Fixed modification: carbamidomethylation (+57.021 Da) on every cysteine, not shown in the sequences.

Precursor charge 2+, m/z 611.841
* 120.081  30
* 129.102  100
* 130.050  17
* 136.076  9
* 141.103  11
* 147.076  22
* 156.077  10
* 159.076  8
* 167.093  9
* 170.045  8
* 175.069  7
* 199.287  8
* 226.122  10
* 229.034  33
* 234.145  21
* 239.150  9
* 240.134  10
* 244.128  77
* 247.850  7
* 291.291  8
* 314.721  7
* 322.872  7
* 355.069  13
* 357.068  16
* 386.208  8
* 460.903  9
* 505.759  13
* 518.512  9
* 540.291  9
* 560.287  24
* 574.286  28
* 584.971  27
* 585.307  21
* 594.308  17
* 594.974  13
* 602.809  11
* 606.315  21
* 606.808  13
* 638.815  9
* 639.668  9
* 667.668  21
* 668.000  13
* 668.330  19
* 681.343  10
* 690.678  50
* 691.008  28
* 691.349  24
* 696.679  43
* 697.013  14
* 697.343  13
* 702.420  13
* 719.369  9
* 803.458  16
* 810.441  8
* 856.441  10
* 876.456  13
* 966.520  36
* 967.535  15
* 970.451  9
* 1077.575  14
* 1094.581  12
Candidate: KQYTGINAISK (99%)
PTMs: none
Chemical formula: C54H91N15O17
Calculated mass: 1221.6717 Da
Intensity explained: 24%
Cleavages seen: 6 of 10
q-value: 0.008
Protein: Actin-related protein 3 (ACTR3, P61158)
Position in protein: 254-264
Assigned peaks: 129.102 y1-H2O | 966.520 y9 | 560.287 b5-H2O | 234.145 y2 | 803.458 y8 | 702.420 y7 | 876.456 b8 | 1094.581 y10 | 240.134 b2-NH3 | 239.150 b2-H2O | 136.076 immonium Y

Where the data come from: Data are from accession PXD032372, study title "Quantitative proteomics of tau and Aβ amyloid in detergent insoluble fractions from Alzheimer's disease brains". The material is from Homo sapiens. Experimental condition: material: frontal cortex; clinical group: Alzheimer's disease. Digested with Lys-N. MS/MS on Orbitrap Eclipse, fragmentation by HCD.